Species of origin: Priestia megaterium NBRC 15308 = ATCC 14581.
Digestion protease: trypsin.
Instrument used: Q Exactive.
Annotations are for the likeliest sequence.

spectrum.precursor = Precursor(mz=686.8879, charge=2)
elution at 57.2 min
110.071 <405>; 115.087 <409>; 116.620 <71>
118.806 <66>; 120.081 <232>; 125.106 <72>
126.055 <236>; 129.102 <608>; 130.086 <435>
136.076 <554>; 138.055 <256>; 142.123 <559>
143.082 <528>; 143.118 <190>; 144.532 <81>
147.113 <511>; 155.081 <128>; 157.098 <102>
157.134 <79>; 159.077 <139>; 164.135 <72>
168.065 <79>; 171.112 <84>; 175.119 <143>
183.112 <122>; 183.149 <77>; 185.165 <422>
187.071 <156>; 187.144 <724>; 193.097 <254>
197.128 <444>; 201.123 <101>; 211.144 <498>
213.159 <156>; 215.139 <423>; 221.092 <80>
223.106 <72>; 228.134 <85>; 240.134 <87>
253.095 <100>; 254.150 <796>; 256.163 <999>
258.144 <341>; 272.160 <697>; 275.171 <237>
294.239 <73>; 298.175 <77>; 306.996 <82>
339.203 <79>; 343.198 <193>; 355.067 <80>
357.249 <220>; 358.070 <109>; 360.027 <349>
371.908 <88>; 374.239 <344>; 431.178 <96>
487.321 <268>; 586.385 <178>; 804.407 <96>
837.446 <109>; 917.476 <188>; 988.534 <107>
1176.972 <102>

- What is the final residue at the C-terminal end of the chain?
  Lysine, written K.

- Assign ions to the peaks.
  y1 (147.113) | y2 (275.171) | y3 (374.239) | y4 (487.321) | y5 (586.385) | y9 (988.534) | b2 (215.139) | b3 (272.160) | y1-18 (129.102) | y1-17 (130.086) | y2-17 (258.144) | b2-18 (197.128) | b3-18 (254.150) | a2 (187.144) | int(TGLA) (343.198) | int(DSEV) (431.178)

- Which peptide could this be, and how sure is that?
  1. ITGLADSEVLVQK	almost certain, 99%

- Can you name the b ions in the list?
  b2 and b3.

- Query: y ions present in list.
  y1, y2, y3, y4, y5 and y9.

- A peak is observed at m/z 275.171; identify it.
  m/z: 275.171 | Ion: y2 | Description: the last 2 residues (QK), charge 1+